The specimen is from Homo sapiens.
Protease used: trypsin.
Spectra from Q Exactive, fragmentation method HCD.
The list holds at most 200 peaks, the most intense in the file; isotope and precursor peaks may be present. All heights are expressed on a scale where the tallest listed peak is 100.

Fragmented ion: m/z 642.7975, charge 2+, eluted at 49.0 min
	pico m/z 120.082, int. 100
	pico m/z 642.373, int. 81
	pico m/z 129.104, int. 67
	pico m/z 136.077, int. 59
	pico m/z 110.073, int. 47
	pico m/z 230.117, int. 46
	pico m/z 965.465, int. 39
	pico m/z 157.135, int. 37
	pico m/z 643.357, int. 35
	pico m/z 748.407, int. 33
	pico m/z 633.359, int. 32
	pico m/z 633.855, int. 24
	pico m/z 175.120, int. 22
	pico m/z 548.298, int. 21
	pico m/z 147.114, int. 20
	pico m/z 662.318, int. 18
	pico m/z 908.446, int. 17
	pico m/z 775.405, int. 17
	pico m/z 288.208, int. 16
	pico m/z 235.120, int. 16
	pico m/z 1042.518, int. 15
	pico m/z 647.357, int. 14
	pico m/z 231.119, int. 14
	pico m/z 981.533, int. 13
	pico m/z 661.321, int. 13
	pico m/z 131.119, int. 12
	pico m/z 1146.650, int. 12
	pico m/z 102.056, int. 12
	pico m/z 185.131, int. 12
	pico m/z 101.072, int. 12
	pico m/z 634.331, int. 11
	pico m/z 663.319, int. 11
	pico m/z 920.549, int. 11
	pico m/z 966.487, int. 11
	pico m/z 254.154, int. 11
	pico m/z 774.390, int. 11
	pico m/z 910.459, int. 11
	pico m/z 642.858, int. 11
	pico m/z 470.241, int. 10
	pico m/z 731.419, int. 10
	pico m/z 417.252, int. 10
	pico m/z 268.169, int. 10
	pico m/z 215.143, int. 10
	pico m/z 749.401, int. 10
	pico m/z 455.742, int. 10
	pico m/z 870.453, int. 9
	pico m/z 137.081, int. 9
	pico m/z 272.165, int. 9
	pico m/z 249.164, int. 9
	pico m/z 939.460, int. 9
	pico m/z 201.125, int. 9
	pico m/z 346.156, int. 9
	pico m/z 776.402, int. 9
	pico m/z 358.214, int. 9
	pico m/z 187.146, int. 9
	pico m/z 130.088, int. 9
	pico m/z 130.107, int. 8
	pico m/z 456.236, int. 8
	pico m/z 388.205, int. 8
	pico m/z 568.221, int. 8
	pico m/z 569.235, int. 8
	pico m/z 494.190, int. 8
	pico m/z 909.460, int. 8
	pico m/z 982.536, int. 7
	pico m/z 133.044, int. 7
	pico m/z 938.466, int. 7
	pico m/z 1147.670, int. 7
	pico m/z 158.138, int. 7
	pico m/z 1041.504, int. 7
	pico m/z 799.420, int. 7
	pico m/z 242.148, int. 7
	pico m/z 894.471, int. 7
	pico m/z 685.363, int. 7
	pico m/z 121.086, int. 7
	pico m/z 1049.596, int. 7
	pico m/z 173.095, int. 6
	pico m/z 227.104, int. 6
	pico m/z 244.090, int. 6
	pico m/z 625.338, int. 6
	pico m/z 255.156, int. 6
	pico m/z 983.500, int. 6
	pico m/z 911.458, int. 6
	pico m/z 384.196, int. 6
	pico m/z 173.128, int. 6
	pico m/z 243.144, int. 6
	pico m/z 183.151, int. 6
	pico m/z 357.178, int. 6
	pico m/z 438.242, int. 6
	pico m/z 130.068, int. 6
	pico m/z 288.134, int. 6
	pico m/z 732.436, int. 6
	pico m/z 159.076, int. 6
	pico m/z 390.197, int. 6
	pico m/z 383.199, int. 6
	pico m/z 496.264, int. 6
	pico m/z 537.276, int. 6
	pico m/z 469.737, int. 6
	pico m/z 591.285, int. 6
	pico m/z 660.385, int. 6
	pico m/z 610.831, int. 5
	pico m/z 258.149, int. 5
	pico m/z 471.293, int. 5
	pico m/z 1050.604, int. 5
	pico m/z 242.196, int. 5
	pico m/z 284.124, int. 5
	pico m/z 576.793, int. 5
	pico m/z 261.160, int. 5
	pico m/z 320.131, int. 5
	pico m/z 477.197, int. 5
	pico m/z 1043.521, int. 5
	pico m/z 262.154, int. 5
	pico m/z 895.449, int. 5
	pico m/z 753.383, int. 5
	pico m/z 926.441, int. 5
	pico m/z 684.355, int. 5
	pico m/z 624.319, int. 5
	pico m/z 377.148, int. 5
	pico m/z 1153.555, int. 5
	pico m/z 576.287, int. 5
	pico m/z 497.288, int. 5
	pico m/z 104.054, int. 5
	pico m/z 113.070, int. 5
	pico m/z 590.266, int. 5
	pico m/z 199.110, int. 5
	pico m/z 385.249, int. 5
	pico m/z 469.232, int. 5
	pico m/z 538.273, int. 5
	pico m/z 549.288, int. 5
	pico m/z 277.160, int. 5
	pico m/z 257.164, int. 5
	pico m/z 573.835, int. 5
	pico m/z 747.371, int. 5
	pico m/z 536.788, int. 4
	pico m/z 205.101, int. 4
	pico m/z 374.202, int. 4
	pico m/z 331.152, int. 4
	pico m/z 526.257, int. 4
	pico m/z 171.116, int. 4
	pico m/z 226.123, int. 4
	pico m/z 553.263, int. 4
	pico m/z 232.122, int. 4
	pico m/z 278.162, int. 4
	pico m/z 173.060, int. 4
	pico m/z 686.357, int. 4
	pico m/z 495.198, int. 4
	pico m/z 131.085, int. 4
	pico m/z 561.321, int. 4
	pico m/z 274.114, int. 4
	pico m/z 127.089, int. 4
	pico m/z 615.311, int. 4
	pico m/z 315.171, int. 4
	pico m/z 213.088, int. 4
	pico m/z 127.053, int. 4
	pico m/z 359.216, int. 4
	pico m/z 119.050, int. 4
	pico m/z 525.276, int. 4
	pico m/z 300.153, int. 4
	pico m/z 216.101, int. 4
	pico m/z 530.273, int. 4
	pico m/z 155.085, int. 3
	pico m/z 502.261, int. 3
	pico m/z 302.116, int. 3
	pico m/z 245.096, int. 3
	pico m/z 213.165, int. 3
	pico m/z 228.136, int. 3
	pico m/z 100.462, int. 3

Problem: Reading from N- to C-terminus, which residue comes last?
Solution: It is arginine (R).

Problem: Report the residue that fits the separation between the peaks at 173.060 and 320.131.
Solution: Gap 147.071: phenylalanine (F), residue mass 147.068.

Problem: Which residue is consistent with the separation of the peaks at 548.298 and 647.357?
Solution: The separation is 99.059, consistent with valine (V) at residue mass 99.068.

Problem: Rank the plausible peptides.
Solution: GDFGC[Carbamidomethyl]TVMELR [99%]

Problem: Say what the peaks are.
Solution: Imm-E (102.056), Imm-M (104.054), Imm-F (120.082), Imm-F isotope (121.086), Imm-C(cam) (133.044), b2 (173.060), y1 (175.120), y2 (288.208), b3-18 (302.116), b3 (320.131), b4 (377.148), y3 (417.252), y4-18 (530.273), y4 (548.298), y5 (647.357), y6 (748.407), y7 (908.446), y8 (965.465)

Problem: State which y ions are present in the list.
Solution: y1, y2, y3, y4, y5, y6, y7 and y8.

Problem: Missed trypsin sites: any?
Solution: The peptide contains none.

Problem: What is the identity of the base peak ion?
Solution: Peak at m/z 120.082, assigned Imm-F: the immonium ion of phenylalanine.